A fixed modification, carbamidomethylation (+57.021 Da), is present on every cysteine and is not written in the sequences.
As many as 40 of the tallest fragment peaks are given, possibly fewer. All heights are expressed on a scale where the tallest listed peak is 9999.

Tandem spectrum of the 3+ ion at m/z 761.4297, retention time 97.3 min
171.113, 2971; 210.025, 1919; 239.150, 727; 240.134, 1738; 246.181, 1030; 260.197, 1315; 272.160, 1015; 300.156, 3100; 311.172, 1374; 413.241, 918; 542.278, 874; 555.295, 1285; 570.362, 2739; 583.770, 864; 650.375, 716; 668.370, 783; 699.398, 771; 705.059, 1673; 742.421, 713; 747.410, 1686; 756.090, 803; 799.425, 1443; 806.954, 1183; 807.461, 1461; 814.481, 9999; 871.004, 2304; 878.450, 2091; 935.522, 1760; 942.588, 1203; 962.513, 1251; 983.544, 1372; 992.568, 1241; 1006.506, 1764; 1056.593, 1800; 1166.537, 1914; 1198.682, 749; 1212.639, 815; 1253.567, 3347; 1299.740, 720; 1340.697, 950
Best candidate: AVELEKELATGAQKPFPNVIK - confident
Chemical formula: C104H172N26O31 | Precursor error: -0.4 ppm | Bond coverage: 14 of 20 | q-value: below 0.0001 | Organism: Caenorhabditis elegans | Measured neutral mass: 2281.267 Da
Assigned peaks: 814.48 y7, 300.16 b3, 171.11 b2, 570.36 y5, 871.00 y16++, 1056.59 y19++, 935.52 y17++, 807.46 y15++ isotope, 799.43 b7, 311.17 int(PNV), 983.54 b9, 260.20 y2, 555.30 int(PFPNV), 962.51 b18++, 942.59 y8, 806.95 y15++, 272.16 a3, 1340.70 b13, 413.24 b4, 542.28 b5, 1212.64 b12, 1198.68 y11, 1299.74 y12, 650.38 y12++, 742.42 y14++

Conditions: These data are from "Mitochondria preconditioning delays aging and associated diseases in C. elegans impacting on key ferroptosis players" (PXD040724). Sample species: Caenorhabditis elegans. Recorded for this sample: material: whole worms; extract: tryptic digest of worm lysate. Proteins were digested with trypsin. Instrument of acquisition: Q Exactive.